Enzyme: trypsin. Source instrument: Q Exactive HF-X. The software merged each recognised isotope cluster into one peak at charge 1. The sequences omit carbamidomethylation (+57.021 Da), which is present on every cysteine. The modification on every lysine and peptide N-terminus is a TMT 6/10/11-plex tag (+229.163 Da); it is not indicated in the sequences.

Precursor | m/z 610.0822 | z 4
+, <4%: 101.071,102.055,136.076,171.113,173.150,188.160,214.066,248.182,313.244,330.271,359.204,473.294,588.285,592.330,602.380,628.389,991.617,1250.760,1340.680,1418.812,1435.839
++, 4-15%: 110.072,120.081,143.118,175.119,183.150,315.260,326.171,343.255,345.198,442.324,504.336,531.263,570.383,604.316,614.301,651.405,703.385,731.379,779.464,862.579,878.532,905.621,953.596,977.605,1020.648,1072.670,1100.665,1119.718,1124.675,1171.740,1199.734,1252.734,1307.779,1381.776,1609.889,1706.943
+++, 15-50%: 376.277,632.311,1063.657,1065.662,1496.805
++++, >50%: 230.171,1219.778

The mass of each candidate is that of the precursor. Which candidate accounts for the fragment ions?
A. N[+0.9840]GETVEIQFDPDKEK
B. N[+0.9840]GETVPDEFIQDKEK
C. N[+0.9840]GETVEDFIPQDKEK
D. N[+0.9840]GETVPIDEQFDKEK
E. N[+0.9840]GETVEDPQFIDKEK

Option D, N[+0.9840]GETVPIDEQFDKEK.

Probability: 0.99
Fragment ions: {"101.07": "imm. Q", "102.06": "imm. E", "120.08": "imm. F", "230.17": "tag ion", "326.17": "PID internal", "345.20": "b1+", "376.28": "y1+", "531.26": "b3+", "604.32": "a4+", "614.30": "b4-H2O+", "632.31": "b4+", "703.39": "a5+", "731.38": "b5+", "862.58": "y3+", "977.61": "y4+", "1124.68": "y5+", "1252.73": "y6+", "1381.78": "y7+", "1496.81": "y8+", "1609.89": "y9+", "1706.94": "y10+"}